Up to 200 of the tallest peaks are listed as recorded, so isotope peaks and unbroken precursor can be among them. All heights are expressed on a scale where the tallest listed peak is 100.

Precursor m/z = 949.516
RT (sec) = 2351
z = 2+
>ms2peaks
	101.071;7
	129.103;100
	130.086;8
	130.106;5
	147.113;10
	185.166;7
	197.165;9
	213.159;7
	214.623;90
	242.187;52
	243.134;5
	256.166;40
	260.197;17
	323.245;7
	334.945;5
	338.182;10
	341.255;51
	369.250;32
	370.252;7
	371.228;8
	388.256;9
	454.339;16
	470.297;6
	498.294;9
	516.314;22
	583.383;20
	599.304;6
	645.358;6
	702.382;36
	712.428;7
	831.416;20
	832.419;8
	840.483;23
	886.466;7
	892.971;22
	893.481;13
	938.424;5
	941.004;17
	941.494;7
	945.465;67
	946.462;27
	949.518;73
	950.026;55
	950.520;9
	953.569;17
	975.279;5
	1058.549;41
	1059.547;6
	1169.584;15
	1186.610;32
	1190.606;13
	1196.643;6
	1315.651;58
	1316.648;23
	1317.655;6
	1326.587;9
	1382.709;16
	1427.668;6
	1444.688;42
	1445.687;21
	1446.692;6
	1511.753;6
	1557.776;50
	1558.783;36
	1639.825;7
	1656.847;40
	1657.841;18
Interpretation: IKVLEEQINEGEQQLK - confident, 99%
PTMs: none
Theoretical neutral mass: 1897.0157 Da
Matched intensity: 81%
Bond coverage: 15 of 15
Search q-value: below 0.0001
Source protein: Sorting nexin-4 (SNX4, O95219)
Protein positions: 375-390
Matched peaks:
| m/z | ion |
|---|---|
| 147.113 | y1 |
| 260.197 | y2 |
| 388.256 | y3 |
| 516.314 | y4 |
| 645.358 | y5 |
| 702.382 | y6 |
| 831.416 | y7 |
| 945.465 | y8 |
| 1058.549 | y9 |
| 1186.610 | y10 |
| 1315.651 | y11 |
| 1444.688 | y12 |
| 1557.776 | y13 |
| 1656.847 | y14 |
| 892.971 | y15++ |
| 242.187 | b2 |
| 341.255 | b3 |
| 454.339 | b4 |
| 583.383 | b5 |
| 712.428 | b6 |
| 840.483 | b7 |
| 953.569 | b8 |
| 1196.643 | b10 |
| 1382.709 | b12 |
| 129.103 | y1-H2O |
| 130.086 | y1-NH3 |
| 371.228 | y3-NH3 |
| 1169.584 | y10-NH3 |
| 1427.668 | y12-NH3 |
| 1639.825 | y14-NH3 |
| 323.245 | b3-H2O |
| 941.004 | p-NH3++ |
| 949.518 | p++ |
| 185.166 | internal VL-CO |
| 213.159 | internal VL |
| 243.134 | internal LE |
| 470.297 | internal KVLE |
| 101.071 | imm(Q) |
| 130.106 | y1-H2O 13C |
| 832.419 | y7 13C |
| 946.462 | y8 13C |
| 950.026 | p++ 13C |
| 950.520 | p++ 13C2 |
| 1059.547 | y9 13C |
| 1316.648 | y11 13C |
| 1317.655 | y11 13C2 |
| 1445.687 | y12 13C |
| 1446.692 | y12 13C2 |
| 1558.783 | y13 13C |
| 1657.841 | y14 13C |

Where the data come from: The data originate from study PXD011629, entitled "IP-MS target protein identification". Experimental condition: material: SDS-PAGE gel band of immunoprecipitate; treatment: immunoprecipitation with monoclonal antibody; extract: antibody pull-down, in-gel digest. Proteins were proteolysed with trypsin. Fragmentation used: HCD.